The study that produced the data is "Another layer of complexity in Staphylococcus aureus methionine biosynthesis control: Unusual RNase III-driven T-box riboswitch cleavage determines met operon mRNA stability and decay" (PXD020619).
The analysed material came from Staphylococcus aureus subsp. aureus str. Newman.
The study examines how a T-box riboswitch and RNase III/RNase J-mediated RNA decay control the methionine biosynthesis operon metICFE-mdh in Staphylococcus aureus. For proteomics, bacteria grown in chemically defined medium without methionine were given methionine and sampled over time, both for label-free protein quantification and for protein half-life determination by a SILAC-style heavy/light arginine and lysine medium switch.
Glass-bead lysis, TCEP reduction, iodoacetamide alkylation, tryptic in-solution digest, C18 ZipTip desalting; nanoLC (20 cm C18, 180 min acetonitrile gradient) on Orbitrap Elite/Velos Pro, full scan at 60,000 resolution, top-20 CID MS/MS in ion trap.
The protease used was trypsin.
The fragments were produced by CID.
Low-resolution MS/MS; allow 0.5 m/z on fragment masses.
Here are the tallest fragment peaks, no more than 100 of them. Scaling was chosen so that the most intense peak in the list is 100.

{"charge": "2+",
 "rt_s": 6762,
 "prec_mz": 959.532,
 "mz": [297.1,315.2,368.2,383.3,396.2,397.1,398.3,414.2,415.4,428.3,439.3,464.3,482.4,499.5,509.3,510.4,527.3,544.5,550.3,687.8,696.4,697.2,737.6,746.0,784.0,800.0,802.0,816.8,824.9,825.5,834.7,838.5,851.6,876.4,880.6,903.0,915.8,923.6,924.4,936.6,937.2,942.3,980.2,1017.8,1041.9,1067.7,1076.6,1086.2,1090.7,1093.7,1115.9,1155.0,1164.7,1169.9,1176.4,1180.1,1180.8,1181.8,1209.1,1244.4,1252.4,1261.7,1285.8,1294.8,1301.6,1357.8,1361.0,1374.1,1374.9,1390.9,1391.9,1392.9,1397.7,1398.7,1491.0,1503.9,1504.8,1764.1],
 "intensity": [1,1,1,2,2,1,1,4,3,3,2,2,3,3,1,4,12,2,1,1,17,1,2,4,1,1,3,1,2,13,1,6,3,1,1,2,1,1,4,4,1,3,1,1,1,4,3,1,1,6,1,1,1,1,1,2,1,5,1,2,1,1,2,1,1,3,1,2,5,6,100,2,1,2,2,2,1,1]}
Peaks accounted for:
- 415.4: y3+
- 428.3: b4+
- 499.5: a5+
- 510.4: b5-NH3+
- 527.3: b5+
- 696.4: y12++
- 737.6: b7+
- 746.0: y13++
- 825.5: y7+
- 838.5: y15++
- 851.6: b8+
- 936.6: y8-NH3+
- 1067.7: y9+
- 1076.6: b10-NH3+
- 1093.7: b10+
- 1181.8: y10+
- 1357.8: b13-NH3+
- 1391.9: y12+
- 1392.9: y12+ isotope
- 1491.0: y13+
First choice: IEANVPLNNQPALELFK[+8.0142], probability 99%
Chemical formula: C81[13C]6H140N20[15N]2O26 | Calculated monoisotopic mass: 1917.0451 Da | Matched intensity: 67% | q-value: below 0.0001 | Precursor neutral mass: 1917.049 Da | Order taken from the database: I1-E2, A3-N4, P6-L7, N9-Q10, P11-E14, L15-K17